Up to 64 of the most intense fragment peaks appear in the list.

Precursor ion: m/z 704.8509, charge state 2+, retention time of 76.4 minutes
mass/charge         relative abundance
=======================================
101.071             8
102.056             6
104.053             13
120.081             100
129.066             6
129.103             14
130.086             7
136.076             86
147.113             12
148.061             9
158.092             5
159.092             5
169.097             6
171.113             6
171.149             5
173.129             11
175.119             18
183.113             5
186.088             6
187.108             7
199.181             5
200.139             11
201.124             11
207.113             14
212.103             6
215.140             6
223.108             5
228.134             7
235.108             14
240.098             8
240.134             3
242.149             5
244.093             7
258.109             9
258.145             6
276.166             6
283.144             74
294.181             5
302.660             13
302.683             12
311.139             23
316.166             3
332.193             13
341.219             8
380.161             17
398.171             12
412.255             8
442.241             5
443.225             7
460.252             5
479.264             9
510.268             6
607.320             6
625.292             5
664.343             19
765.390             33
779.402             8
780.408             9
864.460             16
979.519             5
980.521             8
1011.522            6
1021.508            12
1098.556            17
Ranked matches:
* FYSFVTGFQGQK [99%]
Backbone bonds with an ion: 9 of 11
Annotated peaks:
m/z 101.071: imm Q
m/z 120.081: imm F
m/z 129.103: y1-H2O
m/z 130.086: y1-NH3
m/z 136.076: imm Y
m/z 147.113: y1
m/z 158.092: QG-CO internal
m/z 173.129: VT-CO internal
m/z 183.113: VT-H2O internal
m/z 186.088: QG internal
m/z 201.124: VT internal
m/z 207.113: SF-CO internal
m/z 235.108: SF internal
m/z 258.145: y2-NH3
m/z 283.144: a2
m/z 311.139: b2
m/z 332.193: y3
m/z 380.161: b3-H2O
m/z 398.171: b3
m/z 442.241: y4-H2O
m/z 443.225: y4-NH3
m/z 460.252: y4
m/z 607.320: y5
m/z 664.343: y6
m/z 765.390: y7
m/z 864.460: y8
m/z 1011.522: y9
m/z 1098.556: y10

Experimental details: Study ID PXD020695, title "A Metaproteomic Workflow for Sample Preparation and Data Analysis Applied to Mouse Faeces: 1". Faecal microbial cells extracted in phosphate/Tween buffer, SDS lysis with bead beating, acetone/methanol precipitation, LysC/trypsin digestion, C18 StageTips; EASY-nLC 1200 with 20 cm C18 column, 113 min gradient, Q Exactive HF top-12 DDA with HCD. Protein cleavage by trypsin. Fragmentation: HCD; instrument: Q Exactive HF.